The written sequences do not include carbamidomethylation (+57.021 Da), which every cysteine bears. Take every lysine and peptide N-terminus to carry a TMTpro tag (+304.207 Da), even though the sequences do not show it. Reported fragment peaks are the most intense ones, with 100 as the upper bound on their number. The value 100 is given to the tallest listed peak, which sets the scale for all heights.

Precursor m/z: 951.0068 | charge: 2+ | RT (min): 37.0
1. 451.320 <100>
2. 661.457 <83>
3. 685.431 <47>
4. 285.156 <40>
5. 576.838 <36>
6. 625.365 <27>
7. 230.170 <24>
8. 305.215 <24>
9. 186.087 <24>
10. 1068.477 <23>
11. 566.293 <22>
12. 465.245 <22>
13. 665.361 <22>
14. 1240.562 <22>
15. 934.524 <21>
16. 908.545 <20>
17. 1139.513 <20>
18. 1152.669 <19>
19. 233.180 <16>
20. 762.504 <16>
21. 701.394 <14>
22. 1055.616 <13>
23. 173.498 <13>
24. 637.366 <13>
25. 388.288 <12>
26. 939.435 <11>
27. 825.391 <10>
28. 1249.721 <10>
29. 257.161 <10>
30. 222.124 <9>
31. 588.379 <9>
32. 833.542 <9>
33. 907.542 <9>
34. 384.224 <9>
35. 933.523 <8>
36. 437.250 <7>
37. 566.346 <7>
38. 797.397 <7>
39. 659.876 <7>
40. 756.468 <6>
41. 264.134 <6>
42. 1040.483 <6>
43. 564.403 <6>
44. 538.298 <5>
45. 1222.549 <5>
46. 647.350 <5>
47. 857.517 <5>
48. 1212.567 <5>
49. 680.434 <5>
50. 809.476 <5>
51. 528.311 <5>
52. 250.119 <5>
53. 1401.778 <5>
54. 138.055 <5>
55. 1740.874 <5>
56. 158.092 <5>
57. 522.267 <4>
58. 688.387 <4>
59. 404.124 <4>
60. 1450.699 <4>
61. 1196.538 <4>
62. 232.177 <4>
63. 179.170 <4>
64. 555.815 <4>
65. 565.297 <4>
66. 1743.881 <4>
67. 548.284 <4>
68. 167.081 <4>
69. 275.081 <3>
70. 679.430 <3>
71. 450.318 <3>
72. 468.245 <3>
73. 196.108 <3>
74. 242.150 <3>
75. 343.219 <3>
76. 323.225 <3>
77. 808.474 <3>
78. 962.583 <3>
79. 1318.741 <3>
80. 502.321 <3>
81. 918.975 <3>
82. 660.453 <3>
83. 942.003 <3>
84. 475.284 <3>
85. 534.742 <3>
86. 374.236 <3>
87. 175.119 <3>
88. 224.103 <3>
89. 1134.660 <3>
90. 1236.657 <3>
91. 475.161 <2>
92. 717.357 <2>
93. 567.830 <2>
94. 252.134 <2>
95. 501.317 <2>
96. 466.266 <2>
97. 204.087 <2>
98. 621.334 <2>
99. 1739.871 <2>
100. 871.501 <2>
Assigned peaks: 451.320 = y_1+ +K, 564.403 = y_2+ +I, 661.457 = y_3+ +P, 762.504 = y_4+ +T, 833.542 = y_5+ +A, 962.583 = y_6+ +E, 1236.657 = y_8+ +CN, 465.245 = b_1+ +C, 566.293 = b_2+ +T, 665.361 = b_3+ +V, 825.391 = b_4+ +C, 939.435 = b_5+ +N, 1068.477 = b_6+ +E, 1139.513 = b_7+ +A, 1240.562 = b_8+ +T, 1450.699 = b_10+ +PI, 548.284 = b_2-H2O+, 647.350 = b_3-H2O+, 1222.549 = b_8-H2O+, 437.250 = a_1+, 538.298 = a_2+, 637.366 = a_3+, 797.397 = a_4+, 1040.483 = a_6+, 1212.567 = a_8+, 942.003 = p-H2O++, 275.081 = CN internal, 404.124 = CNE internal, 475.161 = CNEA internal, 305.215 = tag ion
Proposed peptides:
- CTVCNEATPIK, 0.99
PTMs: only the fixed ones
Elemental formula: C68[13C]14H139N17[15N]4O25S2
Calculated mass: 1900.0044 Da
Precursor error: -2.8 ppm
Backbone bonds with an ion: 10 of 10
Observed mass: 1899.999 Da
Residues whose order the peaks leave open: none

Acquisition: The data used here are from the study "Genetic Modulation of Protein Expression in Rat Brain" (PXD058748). Taxon: Rattus norvegicus. The sample: material: whole brain. The peptides come from proteins digested with trypsin. Fragmentation was carried out by HCD, with Orbitrap Fusion as the instrument.